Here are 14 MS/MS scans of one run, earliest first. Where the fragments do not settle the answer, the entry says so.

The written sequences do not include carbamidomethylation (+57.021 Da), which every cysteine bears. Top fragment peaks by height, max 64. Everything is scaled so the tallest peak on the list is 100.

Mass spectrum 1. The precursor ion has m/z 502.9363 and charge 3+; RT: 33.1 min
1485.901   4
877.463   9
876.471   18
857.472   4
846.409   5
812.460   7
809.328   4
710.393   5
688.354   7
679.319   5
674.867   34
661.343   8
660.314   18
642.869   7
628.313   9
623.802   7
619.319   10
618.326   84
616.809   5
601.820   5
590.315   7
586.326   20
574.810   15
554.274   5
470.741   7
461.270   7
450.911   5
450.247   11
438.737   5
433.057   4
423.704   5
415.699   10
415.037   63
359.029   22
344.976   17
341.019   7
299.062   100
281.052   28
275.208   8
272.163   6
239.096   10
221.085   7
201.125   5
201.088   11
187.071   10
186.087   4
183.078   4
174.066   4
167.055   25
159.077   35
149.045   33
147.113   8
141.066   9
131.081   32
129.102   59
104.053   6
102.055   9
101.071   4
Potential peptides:
* SAISGSKPVM[Oxidation]RETK	0.90
Backbone bonds with an ion: 6 of 13
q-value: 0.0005
Order not fixed by the main ion series: G5-K7, P8-T13
Ions assigned:
102.055  imm. E
104.053  imm. M
129.102  y1-H2O
131.081  a2
141.066  b2-H2O
147.113  y1
159.077  b2
272.163  b3
438.737  y7 2+
450.247  y12 3+
574.810  y10 2+
586.326  y11-CH4SO 2+
618.326  y11 2+
642.869  y12-CH4SO 2+
674.867  y12 2+
710.393  y13 2+
876.471  y7

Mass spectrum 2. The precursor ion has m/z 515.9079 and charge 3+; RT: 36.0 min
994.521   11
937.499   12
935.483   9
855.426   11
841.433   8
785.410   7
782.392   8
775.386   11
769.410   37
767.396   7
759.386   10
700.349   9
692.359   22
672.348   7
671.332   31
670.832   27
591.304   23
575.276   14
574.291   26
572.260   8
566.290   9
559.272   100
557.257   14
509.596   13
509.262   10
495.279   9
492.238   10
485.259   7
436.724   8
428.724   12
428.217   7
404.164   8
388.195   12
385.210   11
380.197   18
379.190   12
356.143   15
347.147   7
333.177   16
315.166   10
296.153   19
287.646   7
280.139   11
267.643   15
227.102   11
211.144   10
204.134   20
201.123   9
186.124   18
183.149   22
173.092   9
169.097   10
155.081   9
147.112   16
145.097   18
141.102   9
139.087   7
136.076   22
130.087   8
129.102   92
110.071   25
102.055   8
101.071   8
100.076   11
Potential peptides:
* ATEEM[Oxidation]IYTGSDGKK	0.90
Backbone bonds with an ion: 6 of 13
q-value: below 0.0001
Order not fixed by the main ion series: A1-T2, E3-I6, S10-K13
Ions assigned:
102.055  imm. E
129.102  y1-H2O
130.087  y1-NH3
136.076  imm. Y
145.097  a2
147.112  y1
155.081  b2-H2O
173.092  b2
267.643  y5 2+
287.646  y6-NH3 2+
296.153  y6 2+
428.217  y8 2+
574.291  y6-NH3
591.304  y6
692.359  y7
855.426  y8

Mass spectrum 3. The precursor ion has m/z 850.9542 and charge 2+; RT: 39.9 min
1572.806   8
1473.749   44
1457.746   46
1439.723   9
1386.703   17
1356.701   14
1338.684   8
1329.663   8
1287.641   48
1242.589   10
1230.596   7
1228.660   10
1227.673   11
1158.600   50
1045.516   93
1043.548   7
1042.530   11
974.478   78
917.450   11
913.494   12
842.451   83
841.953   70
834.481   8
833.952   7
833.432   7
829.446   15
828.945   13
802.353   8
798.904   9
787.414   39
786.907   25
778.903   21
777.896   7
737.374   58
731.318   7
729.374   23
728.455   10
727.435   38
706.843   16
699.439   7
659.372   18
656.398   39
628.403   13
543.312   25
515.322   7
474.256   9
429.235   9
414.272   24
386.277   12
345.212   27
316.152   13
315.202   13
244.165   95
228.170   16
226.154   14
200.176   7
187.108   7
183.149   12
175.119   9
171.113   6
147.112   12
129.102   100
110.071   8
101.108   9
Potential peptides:
* KVSVEIAGEEGKETPK	0.99
Backbone bonds with an ion: 14 of 15
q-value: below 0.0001
Order not fixed by the main ion series: G11-K12
Ions assigned:
101.108  a1
129.102  y1-H2O
147.112  y1
187.108  int VS
200.176  a2
226.154  y2-H2O
228.170  b2
244.165  y2
315.202  b3
316.152  int SVE
345.212  y3
386.277  a4
414.272  b4
429.235  int SVEI
474.256  y4
515.322  a5
543.312  b5
628.403  a6
656.398  b6
659.372  y6
699.439  a7
727.435  b7
729.374  b14 2+
737.374  y14 2+
777.896  b15 2+
786.907  y15 2+
787.414  y15 2+ isotope
841.953  precursor-H2O 2+
842.451  precursor-NH3 2+
913.494  b9
917.450  y8
974.478  y9
1042.530  b10
1045.516  y10
1158.600  y11
1287.641  y12
1338.684  b13-H2O
1356.701  b13
1386.703  y13
1439.723  b14-H2O
1457.746  b14
1473.749  y14
1572.806  y15

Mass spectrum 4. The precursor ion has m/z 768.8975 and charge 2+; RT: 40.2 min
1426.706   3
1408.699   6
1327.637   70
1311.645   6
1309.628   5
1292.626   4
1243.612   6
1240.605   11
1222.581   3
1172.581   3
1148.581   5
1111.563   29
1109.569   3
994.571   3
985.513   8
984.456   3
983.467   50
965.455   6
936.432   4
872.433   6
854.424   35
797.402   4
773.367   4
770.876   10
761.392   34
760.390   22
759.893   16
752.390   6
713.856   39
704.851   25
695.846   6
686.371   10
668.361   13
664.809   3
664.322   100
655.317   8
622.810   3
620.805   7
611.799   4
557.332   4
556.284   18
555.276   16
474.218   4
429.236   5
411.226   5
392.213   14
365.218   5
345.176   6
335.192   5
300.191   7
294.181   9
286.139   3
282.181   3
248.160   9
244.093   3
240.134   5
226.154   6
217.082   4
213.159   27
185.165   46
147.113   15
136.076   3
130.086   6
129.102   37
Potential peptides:
* KPSDDEKTSALAFK	0.99
Backbone bonds with an ion: 6 of 13
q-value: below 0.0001
Order not fixed by the main ion series: S3-D4, D5-L11
Ions assigned:
129.102  y1-H2O
130.086  y1-NH3
147.113  y1
226.154  b2
294.181  y2
365.218  y3
695.846  b13 2+
704.851  y13 2+
759.893  precursor-H2O 2+
760.390  precursor-NH3 2+
1109.569  y10
1172.581  b11
1243.612  b12
1311.645  y12
1408.699  y13

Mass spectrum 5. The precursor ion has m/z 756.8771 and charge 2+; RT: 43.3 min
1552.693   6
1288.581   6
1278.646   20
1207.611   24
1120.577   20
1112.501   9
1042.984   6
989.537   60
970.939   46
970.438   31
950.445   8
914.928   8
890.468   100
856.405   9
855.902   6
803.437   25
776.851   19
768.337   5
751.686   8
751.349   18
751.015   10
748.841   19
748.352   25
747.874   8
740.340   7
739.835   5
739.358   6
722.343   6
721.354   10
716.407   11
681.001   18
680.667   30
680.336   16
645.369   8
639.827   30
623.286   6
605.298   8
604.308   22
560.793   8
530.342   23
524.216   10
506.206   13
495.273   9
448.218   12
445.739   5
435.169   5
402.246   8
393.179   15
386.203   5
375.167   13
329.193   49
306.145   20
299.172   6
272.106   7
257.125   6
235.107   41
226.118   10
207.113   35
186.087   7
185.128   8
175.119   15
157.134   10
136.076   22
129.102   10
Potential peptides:
* AYASMVSSADKGAVR	0.99
Backbone bonds with an ion: 12 of 14
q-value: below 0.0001
Order not fixed by the main ion series: G12-V14
Ions assigned:
136.076  imm. Y
175.119  y1
207.113  a2
235.107  b2
306.145  b3
375.167  b4-H2O
393.179  b4
402.246  y4
445.739  y9 2+
495.273  y10 2+
506.206  b5-H2O
524.216  b5
530.342  y5
560.793  y11 2+
604.308  y12 2+
623.286  b6
639.827  y13 2+
645.369  y6
716.407  y7
721.354  y14 2+
747.874  precursor-H2O 2+
803.437  y8
890.468  y9
989.537  y10
1120.577  y11
1207.611  y12
1278.646  y13

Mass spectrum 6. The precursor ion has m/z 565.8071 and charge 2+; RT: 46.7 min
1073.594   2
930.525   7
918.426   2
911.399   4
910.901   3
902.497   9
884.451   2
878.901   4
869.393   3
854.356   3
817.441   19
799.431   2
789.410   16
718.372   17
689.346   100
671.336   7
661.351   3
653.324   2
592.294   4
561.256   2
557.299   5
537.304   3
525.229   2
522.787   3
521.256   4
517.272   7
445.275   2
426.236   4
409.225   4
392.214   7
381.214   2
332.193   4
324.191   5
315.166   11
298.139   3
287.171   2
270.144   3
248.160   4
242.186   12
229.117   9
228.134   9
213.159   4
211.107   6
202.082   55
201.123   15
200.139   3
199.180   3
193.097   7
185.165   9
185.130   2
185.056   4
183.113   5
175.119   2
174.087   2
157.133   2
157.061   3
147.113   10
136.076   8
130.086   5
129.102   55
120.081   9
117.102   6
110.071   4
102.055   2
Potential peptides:
* EVLAGSEIGQK	0.99
Backbone bonds with an ion: 8 of 10
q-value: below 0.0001
Order not fixed by the main ion series: E1-V2, G9-Q10
Ions assigned:
102.055  a1
129.102  y1-H2O
130.086  y1-NH3
147.113  y1
201.123  a2
211.107  b2-H2O
229.117  b2
315.166  y3-NH3
324.191  b3-H2O
332.193  y3
445.275  y4
557.299  b6
661.351  y6
718.372  y7
789.410  y8
902.497  y9

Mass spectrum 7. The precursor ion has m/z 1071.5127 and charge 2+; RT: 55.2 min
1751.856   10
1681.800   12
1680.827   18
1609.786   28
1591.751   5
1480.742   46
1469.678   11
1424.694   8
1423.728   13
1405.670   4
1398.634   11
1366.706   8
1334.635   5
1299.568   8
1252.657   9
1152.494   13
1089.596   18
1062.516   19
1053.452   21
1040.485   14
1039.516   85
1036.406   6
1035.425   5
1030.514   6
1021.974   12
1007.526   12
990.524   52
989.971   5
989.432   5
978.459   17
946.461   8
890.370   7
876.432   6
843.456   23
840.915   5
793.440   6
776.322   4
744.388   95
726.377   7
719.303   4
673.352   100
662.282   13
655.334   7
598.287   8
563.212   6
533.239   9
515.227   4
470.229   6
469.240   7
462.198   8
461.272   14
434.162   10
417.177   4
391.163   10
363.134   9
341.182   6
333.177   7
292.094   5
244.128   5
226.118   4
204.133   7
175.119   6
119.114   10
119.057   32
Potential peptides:
* VSGM[Oxidation]AAEGGNYVFVAPDKEGK	0.99
Backbone bonds with an ion: 18 of 20
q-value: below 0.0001
Order not fixed by the main ion series: P16-D17, G20-K21
Ions assigned:
204.133  y2
226.118  b3-H2O
244.128  b3
292.094  int SGM[Oxidation]
333.177  y3
341.182  int PDK
363.134  int SGM[Oxidation]A
391.163  b4
461.272  y4
462.198  b5
469.240  b6-CH4SO
515.227  b6-H2O
533.239  b6
598.287  b7-CH4SO
655.334  y6-H2O
662.282  b7
673.352  y6
719.303  b8
726.377  y7-H2O
744.388  y7
776.322  b9
840.915  y16 2+
843.456  y8
876.432  y17 2+
890.370  b10
946.461  y19-CH4SO 2+
978.459  y19 2+
989.432  b11-CH4SO
990.524  y9
1021.974  y20 2+
1035.425  b11-H2O
1036.406  b11-NH3
1039.516  precursor-CH4SO 2+
1062.516  precursor-H2O 2+
1089.596  y10
1152.494  b12
1252.657  y11
1299.568  b13
1334.635  b14-CH4SO
1366.706  y12
1398.634  b14
1405.670  b15-CH4SO
1423.728  y13
1469.678  b15
1480.742  y14
1609.786  y15
1680.827  y16
1751.856  y17

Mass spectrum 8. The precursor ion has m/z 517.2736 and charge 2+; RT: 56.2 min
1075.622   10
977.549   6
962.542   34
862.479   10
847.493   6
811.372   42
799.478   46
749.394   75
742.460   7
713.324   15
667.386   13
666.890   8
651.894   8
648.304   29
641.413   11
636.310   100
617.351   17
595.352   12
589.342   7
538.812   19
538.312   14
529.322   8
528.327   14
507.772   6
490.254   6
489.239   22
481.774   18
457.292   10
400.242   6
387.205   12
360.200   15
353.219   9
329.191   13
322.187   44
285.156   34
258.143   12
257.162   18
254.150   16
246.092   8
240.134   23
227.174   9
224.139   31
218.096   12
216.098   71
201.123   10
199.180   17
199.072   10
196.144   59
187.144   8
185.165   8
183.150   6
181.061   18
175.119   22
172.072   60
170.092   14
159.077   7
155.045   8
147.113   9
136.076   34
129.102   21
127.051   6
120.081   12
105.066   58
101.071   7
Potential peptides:
* GNILFEQGR	0.99
Backbone bonds with an ion: 6 of 8
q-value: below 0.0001
Order not fixed by the main ion series: G1-N2, Q7-G8
Ions assigned:
101.071  imm. Q
120.081  imm. F
155.045  b2-NH3
172.072  b2
175.119  y1
257.162  a3
285.156  b3
360.200  y3
489.239  y4
636.310  y5
749.394  y6
862.479  y7
Probably mixed in: SQVGTLYGTLAKGPR/3 at m/z 516.62, with b2 216.098, y3 329.191, y4 457.292, y5 528.327, y6 641.413, y7 742.460, y8 799.478, y9 962.542, y10 1075.622

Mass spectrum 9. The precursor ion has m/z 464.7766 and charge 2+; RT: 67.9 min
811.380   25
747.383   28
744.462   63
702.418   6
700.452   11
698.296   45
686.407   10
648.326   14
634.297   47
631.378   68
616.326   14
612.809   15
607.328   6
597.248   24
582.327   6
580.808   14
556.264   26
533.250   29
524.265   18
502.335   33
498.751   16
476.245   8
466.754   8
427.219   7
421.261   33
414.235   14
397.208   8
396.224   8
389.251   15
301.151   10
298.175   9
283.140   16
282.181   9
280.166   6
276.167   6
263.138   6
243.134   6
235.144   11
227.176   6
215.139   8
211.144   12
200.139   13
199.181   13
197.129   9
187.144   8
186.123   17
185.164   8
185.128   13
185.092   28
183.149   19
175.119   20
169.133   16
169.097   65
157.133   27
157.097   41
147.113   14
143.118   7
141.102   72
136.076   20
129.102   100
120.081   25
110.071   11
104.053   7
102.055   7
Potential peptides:
* SPLELITR	0.99
Backbone bonds with an ion: 7 of 7
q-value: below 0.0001
Order not fixed by the main ion series: none
Ions assigned:
102.055  imm. E
157.097  a2
175.119  y1
185.092  b2
276.167  y2
280.166  b3-H2O
298.175  b3
389.251  y3
421.261  y7 2+
427.219  b4
502.335  y4
631.378  y5
744.462  y6

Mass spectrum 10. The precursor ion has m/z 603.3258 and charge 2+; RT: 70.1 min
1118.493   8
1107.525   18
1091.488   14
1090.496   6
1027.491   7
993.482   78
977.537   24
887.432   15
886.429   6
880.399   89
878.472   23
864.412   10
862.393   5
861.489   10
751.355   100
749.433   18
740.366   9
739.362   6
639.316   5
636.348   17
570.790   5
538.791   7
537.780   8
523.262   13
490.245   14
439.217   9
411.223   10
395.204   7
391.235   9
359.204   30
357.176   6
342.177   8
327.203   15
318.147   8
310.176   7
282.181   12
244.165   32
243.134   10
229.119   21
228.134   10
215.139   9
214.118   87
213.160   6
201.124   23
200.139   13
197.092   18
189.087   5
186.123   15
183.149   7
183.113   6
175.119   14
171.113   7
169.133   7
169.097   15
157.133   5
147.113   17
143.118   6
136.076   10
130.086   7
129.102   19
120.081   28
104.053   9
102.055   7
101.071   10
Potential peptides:
* EVVELIQGYR	0.90
Backbone bonds with an ion: 7 of 9
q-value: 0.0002
Order not fixed by the main ion series: E1-V2, G8-Y9
Ions assigned:
101.071  imm. Q
102.055  a1
136.076  imm. Y
175.119  y1
201.124  a2
229.119  b2
310.176  b3-H2O
395.204  y3
439.217  b4-H2O
523.262  y4
636.348  y5
749.433  y6
878.472  y7
977.537  y8
Probably mixed in: VNLEFNMPSR/2 at m/z 603.80, with b2 214.118, b3 327.203, y3 359.204, y4 490.245, y6 751.355, y7 880.399, y8 993.482, y9 1107.525

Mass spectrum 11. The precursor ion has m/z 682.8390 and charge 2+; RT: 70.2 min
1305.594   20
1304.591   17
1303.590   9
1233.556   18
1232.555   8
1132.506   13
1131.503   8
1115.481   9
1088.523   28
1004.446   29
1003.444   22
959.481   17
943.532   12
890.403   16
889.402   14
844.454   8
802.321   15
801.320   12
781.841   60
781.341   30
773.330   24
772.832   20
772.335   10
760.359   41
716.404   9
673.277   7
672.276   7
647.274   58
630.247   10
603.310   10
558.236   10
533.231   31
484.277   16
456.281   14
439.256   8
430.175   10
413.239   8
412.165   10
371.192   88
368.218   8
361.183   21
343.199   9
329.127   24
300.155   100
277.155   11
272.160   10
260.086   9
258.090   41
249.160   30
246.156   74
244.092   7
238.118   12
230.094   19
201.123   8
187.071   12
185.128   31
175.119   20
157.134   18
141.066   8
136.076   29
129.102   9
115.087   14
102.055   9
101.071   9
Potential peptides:
* LYEDQLDALER	0.45
* IYEDQLDALER	0.45
Ions assigned (first sequence):
101.071  imm. Q
102.055  imm. E
136.076  imm. Y
175.119  y1
249.160  a2
277.155  b2
603.310  y5
844.454  y7
959.481  y8
1088.523  y9
Probably mixed in: ADIALPCATQNELNGDDAR/3 at m/z 681.99, with b2 187.071, y2 246.156, b3 300.155, y3 361.183, b4 371.192, b5 484.277, y5 533.231, y6 647.274, y7 760.359, y8 889.402, y9 1003.444, y10 1131.503, y11 1232.555, y12 1303.590

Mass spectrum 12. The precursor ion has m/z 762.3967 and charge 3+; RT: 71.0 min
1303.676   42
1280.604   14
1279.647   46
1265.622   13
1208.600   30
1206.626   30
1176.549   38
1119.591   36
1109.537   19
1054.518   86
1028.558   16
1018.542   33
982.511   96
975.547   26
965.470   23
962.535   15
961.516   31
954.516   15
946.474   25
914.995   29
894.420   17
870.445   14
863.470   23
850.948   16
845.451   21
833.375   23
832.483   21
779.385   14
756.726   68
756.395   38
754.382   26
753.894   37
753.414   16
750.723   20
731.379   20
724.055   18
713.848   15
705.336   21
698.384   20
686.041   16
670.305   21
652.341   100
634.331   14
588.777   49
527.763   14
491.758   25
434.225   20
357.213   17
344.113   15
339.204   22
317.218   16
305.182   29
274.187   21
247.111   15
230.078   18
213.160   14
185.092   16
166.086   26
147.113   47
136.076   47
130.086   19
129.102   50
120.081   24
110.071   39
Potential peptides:
* DNGGIKLFHPSTGEATLIEGTK	0.99
Backbone bonds with an ion: 15 of 21
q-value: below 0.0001
Order not fixed by the main ion series: G3-I5, A15-I18, G20-T21
Ions assigned:
110.071  imm. H
120.081  imm. F
129.102  y1-H2O
130.086  y1-NH3
147.113  y1
185.092  int PS
230.078  b2
305.182  y3
434.225  y4
491.758  b9 2+
634.331  b12 2+
652.341  y13 2+
686.041  y20 3+
698.384  b7
724.055  y21 3+
756.395  precursor-H2O 3+
756.726  precursor-NH3 3+
832.483  y8
845.451  b8
850.948  y16 2+
914.995  y17 2+
954.516  a9
961.516  y9
962.535  y18-H2O 2+
982.511  b9
1018.542  y10
1028.558  y20 2+
1119.591  y11
1206.626  y12
1303.676  y13

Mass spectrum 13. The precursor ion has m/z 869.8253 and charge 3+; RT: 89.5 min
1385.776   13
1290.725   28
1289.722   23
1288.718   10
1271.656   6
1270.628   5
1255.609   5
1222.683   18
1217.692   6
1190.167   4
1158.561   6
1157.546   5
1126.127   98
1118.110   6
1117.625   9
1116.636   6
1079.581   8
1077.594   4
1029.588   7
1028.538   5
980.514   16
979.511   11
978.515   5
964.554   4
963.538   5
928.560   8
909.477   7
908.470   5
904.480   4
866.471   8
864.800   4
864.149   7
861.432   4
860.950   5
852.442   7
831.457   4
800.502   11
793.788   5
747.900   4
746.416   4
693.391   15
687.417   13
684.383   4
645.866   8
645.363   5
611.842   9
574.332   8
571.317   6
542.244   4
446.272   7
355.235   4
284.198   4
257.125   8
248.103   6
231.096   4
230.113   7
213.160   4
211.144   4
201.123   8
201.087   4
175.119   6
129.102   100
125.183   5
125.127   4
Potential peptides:
* DLKPVEVRDAVPATSTQILQGITR	0.90
Backbone bonds with an ion: 15 of 23
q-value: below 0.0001
Order not fixed by the main ion series: D1-L2, V5-E6, V7-V11, G21-T23
Ions assigned:
175.119  y1
201.123  a2
230.113  int TQ
355.235  int QIL
446.272  y4
574.332  y5
611.842  b11 2+
684.383  y13-H2O 2+
687.417  y6
693.391  y13 2+
746.416  b14 2+
793.788  y22 3+
800.502  y7
831.457  b16-H2O 2+
864.149  precursor-NH3 3+
904.480  b17 2+
928.560  y8
963.538  y18 2+
1029.588  y9
1077.594  y20 2+
1116.636  y10
1117.625  y21-NH3 2+
1126.127  y21 2+
1190.167  y22 2+
1217.692  y11
1222.683  b11
1288.718  y12
1385.776  y13

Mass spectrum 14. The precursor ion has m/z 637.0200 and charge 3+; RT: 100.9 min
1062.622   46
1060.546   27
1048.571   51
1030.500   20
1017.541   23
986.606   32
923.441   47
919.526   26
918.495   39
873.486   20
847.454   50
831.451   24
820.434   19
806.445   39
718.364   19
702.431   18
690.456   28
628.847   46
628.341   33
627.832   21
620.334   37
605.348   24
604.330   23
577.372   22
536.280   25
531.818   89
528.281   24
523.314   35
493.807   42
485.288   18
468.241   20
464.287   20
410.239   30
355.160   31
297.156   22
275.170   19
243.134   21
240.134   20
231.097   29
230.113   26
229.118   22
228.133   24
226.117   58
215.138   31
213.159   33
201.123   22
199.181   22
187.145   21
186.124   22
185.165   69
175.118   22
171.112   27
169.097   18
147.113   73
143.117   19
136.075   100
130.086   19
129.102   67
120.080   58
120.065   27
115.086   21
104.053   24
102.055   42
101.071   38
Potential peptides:
* YGLGSKDTTPAQIIAVFK	0.90
Backbone bonds with an ion: 6 of 17
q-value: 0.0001
Order not fixed by the main ion series: G2-T9, P10-Q12, A15-F17
Ions assigned:
101.071  imm. Q
120.080  imm. F
129.102  y1-H2O
130.086  y1-NH3
136.075  imm. Y
147.113  y1
228.133  int GLG
297.156  int PAQ
410.239  int PAQI
464.287  y4
485.288  y9-NH3 2+
493.807  y9 2+
577.372  y5
690.456  y6
873.486  y17 2+
923.441  b9
986.606  y9

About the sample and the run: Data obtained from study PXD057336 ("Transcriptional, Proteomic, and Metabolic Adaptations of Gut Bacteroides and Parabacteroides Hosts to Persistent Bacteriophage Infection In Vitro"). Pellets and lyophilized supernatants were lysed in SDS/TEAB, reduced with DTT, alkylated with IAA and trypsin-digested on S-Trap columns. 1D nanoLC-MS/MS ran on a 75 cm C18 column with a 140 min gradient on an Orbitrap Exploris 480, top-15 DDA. Proteolysis was carried out with trypsin. Note that the data were acquired on Orbitrap Exploris 480 with HCD fragmentation.